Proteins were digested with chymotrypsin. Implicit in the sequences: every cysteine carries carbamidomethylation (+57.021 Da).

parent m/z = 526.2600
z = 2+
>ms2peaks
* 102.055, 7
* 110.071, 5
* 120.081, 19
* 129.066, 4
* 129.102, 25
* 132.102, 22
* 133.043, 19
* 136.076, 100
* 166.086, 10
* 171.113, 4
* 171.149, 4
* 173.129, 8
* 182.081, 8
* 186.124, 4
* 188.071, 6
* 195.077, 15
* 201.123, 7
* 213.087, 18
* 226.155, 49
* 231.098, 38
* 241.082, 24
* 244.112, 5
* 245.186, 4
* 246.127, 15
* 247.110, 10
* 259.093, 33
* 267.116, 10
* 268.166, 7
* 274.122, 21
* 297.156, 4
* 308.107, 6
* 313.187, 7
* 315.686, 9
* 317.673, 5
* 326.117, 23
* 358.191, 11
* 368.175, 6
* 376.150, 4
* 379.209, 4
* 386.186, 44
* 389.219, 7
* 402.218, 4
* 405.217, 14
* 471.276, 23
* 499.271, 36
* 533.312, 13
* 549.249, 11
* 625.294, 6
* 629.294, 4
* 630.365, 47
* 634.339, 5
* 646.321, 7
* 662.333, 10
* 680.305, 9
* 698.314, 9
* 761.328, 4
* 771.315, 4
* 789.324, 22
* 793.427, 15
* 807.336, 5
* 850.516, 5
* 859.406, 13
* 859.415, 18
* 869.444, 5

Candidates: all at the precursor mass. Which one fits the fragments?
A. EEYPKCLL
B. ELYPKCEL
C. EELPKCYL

Answer A: EEYPKCLL.

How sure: 99%
Peak labels:
mz,ion
102.055,a1
132.102,y1
133.043,imm C(cam)
136.076,imm Y
231.098,a2
241.082,b2-H2O
245.186,y2
259.093,b2
315.686,y5²⁺
386.186,internal-PKC
389.219,internal-YPK
402.218,internal-KCL
405.217,y3
499.271,internal-PKCL
533.312,y4
549.249,internal-YPKC
629.294,b5-H2O
630.365,y5
789.324,b6-H2O
793.427,y6
807.336,b6